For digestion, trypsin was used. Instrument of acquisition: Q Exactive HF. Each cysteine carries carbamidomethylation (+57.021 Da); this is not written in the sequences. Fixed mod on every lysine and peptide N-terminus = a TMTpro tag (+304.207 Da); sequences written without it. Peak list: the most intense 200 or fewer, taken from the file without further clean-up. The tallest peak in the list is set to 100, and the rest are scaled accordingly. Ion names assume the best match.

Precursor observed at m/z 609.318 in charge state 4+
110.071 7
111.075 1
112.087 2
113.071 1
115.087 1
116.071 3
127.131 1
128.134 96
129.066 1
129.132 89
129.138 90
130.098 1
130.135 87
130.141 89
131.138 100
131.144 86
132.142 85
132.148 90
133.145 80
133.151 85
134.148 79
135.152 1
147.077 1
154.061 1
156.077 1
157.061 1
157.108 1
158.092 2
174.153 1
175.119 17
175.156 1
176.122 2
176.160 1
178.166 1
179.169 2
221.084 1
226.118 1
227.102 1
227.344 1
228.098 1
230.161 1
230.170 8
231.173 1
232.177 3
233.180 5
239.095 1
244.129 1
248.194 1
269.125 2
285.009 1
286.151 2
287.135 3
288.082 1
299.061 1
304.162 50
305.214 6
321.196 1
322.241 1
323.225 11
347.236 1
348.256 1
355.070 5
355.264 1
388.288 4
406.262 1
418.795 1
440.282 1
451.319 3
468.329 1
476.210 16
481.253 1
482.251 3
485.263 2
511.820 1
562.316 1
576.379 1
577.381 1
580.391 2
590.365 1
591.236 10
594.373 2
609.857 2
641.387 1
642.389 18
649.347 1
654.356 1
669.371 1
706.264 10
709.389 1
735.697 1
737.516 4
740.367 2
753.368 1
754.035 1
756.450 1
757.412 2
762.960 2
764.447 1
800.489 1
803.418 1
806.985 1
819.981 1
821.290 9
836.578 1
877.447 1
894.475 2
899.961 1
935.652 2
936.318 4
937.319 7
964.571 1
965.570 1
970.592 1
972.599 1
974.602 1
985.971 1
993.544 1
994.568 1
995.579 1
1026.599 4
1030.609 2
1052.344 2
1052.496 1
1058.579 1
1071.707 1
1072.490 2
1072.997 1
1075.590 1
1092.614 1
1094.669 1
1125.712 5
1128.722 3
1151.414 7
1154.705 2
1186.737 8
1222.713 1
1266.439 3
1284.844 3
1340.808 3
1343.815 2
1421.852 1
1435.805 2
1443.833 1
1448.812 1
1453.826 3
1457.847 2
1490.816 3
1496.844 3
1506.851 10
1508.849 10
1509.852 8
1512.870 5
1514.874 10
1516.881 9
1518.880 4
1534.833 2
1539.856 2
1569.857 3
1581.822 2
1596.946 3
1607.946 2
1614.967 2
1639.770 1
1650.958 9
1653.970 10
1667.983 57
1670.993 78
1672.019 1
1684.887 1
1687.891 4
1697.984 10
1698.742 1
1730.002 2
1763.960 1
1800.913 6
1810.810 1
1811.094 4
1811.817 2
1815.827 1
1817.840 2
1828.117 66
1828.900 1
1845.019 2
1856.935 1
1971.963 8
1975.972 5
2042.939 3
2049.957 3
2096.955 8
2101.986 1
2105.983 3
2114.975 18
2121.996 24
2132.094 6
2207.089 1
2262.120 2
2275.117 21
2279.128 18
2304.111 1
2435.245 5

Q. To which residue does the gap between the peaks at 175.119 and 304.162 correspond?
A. A difference of 129.043 is observed; it matches glutamate (E), residue mass 129.043.

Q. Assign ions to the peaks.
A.
mz,ion
112.087,immonium R-NH3
127.131,reporter
128.134,reporter
129.132,reporter
129.138,reporter
130.135,reporter
130.141,reporter
131.138,reporter
131.144,reporter
132.142,reporter
132.148,reporter
133.145,reporter
133.151,reporter
134.148,reporter
135.152,reporter
157.108,y1-H2O+
158.092,y1-NH3+
175.119,y1+
176.122,y1+ 13C
286.151,y2-H2O+
287.135,y2-NH3+
304.162,y2+
305.214,intact tag
476.210,y4+
591.236,y5+
706.264,y6+
737.516,b1+
821.290,y7+
936.318,y8+
1284.844,b3+
1596.946,b6-NH3+

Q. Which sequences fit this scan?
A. KKDVDDDDDGDER
Confidence: 99%

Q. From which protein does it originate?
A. ATP-binding cassette sub-family F member 1 (Abcf1, Q6MG08), residues 83 to 95.

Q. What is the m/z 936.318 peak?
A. m/z 936.318, ion y8+, the last 8 residues (DDDDGDER), charge 1+.